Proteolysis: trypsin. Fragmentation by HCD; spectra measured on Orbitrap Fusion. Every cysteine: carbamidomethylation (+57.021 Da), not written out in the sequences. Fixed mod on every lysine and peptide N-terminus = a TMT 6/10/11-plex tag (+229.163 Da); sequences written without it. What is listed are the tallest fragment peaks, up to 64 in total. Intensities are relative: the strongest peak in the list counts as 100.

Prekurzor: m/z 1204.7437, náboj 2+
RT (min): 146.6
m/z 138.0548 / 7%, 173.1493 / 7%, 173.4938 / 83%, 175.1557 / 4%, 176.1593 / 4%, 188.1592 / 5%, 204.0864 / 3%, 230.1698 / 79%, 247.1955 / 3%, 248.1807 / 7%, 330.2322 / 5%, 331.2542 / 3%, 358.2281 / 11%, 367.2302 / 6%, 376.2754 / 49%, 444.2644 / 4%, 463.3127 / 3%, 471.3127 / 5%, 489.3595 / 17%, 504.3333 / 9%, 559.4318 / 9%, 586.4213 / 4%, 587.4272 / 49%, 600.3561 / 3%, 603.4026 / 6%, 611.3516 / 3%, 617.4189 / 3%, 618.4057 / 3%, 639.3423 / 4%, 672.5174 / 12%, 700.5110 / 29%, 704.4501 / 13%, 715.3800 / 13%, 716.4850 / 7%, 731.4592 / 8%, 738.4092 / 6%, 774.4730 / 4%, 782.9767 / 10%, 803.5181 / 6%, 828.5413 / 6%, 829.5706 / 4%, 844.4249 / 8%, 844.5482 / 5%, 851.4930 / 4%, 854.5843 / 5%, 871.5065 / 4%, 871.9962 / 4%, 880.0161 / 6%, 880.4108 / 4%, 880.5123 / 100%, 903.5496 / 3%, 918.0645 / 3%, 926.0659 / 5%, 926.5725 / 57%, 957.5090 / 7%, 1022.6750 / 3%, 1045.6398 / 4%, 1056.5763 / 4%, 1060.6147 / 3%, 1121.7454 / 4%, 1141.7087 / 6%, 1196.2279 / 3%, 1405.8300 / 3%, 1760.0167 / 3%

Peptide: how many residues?
16 amino acid residues.

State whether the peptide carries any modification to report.
No modification to report.

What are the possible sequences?
KLPGPAVNLSEIQNIK
ID confidence: 0.99

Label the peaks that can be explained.
tag ion (230.1698), y1 (376.2754), y2 (489.3595), a1 (559.4318), b1 (587.4272), y3 (603.4026), a2 (672.5174), b2 (700.5110), y4 (731.4592), b11²⁺ (782.9767), y5 (844.5482), b4 (854.5843), b13²⁺ (903.5496), b6 (1022.6750), y7 (1060.6147), b7 (1121.7454), prec-NH3²⁺ (1196.2279)

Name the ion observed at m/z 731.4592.
The signal at m/z 731.4592 is annotated y4: the last 4 residues (QNIK), charge 1+.

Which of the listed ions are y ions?
y1, y2, y3, y4, y5 and y7.